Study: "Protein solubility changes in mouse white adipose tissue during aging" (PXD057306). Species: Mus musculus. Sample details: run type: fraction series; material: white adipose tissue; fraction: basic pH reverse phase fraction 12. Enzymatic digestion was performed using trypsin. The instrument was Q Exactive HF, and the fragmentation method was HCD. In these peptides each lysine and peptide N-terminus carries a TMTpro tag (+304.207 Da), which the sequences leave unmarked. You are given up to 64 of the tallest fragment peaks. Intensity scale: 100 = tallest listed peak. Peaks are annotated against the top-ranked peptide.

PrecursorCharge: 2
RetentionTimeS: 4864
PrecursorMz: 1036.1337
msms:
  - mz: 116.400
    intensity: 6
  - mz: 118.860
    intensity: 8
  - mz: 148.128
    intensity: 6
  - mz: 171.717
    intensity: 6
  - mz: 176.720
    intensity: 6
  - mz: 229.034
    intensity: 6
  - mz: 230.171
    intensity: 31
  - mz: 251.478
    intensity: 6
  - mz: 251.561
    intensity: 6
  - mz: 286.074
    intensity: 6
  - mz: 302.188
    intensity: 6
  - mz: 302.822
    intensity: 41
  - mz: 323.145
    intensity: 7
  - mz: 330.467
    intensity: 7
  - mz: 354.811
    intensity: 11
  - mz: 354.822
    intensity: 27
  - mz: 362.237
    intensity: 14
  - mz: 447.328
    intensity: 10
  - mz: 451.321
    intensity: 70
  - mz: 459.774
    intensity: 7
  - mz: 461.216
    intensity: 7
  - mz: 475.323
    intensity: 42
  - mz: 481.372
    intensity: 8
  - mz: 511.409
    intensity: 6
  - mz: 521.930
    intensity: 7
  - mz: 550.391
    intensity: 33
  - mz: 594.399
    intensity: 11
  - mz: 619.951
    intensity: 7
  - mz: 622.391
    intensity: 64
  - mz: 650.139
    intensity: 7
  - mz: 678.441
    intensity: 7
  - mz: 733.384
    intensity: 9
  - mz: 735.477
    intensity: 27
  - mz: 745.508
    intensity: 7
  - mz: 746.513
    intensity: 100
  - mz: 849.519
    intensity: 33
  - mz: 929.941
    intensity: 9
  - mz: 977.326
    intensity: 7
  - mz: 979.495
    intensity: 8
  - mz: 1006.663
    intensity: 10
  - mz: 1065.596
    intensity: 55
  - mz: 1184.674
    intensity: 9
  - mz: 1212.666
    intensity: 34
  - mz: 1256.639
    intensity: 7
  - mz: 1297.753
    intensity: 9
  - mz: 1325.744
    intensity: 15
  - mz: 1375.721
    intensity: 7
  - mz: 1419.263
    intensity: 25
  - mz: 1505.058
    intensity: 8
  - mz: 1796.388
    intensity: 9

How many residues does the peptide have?
13 residues.

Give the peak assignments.
451.32	y1 +K
550.39	y2 +V
746.51	y4 +PV
1006.66	y6 +FL
362.24	b1 +G
475.32	b2 +L
622.39	b3 +F
735.48	b4 +I
849.52	b5 +N
1065.60	b7 +SE
1212.67	b8 +F
1325.74	b9 +L
447.33	a2
594.40	a3
1184.67	a8
1297.75	a9

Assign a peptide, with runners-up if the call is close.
{"GLFINSEFLPVVK": "high"}

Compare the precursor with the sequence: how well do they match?
Error in ppm: +7.4 (calculated m/z 1036.1260).

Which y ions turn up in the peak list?
y1, y2, y4 and y6.

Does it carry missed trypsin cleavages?
It has none.

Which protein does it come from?
Anaphase-promoting complex subunit 1 (Anapc1, P53995), residues 1837 to 1849.